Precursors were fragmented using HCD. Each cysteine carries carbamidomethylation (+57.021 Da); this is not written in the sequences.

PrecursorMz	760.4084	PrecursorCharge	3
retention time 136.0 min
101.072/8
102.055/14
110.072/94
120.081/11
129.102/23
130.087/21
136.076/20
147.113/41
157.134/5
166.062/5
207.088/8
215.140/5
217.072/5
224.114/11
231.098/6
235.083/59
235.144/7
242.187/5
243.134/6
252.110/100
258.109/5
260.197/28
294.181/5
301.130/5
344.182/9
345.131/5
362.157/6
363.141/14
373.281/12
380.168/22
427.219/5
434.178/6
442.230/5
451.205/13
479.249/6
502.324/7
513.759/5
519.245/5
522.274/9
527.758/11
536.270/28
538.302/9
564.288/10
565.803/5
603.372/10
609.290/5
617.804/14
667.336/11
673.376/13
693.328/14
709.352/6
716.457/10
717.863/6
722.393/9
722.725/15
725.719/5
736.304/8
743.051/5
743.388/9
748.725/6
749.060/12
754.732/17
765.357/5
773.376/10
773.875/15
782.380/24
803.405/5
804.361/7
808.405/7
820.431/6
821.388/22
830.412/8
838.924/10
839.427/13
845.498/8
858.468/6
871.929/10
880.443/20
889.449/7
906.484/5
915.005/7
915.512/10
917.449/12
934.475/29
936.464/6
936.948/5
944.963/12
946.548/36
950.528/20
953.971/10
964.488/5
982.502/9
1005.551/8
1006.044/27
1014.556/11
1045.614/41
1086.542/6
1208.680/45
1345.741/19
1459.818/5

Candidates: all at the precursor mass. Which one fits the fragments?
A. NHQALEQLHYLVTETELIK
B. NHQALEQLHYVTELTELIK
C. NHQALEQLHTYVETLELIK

The answer is B, NHQALEQLHYVTELTELIK.

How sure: 0.99
Fragment assignments: 147.11 = y1, 260.20 = y2, 373.28 = y3, 502.32 = y4, 603.37 = y5, 716.46 = y6, 845.50 = y7, 946.55 = y8, 1045.61 = y9, 1208.68 = y10, 1345.74 = y11, 673.38 = y11++, 858.47 = y14++, 915.01 = y15++, 950.53 = y16++, 1014.56 = y17++, 722.39 = y18+++, 252.11 = b2, 380.17 = b3, 451.21 = b4, 564.29 = b5, 693.33 = b6, 821.39 = b7, 934.48 = b8, 536.27 = b9++, 617.80 = b10++, 667.34 = b11++, 717.86 = b12++, 782.38 = b13++, 838.92 = b14++, 889.45 = b15++, 953.97 = b16++, 129.10 = y1-H2O, 130.09 = y1-NH3, 242.19 = y2-H2O, 1005.55 = y17-H2O++, 1006.04 = y17-NH3++, 235.08 = b2-NH3, 362.16 = b3-H2O, 363.14 = b3-NH3, 434.18 = b4-NH3, 804.36 = b7-NH3, 917.45 = b8-NH3, 527.76 = b9-NH3++, 609.29 = b10-NH3++, 709.35 = b12-NH3++, 773.38 = b13-H2O++, 773.88 = b13-NH3++, 830.41 = b14-NH3++, 880.44 = b15-H2O++, 944.96 = b16-H2O++, 224.11 = a2, 906.48 = a8, 754.73 = prec-NH3+++, 215.14 = LT internal, 231.10 = TE internal, 243.13 = LE internal, 258.11 = EQ internal, 301.13 = HY internal, 344.18 = TEL internal, 442.23 = QALE internal, 101.07 = immonium Q, 102.06 = immonium E, 110.07 = immonium H, 136.08 = immonium Y, 722.73 = y18+++ M+1, 839.43 = b14++ M+1, 915.51 = y15++ M+1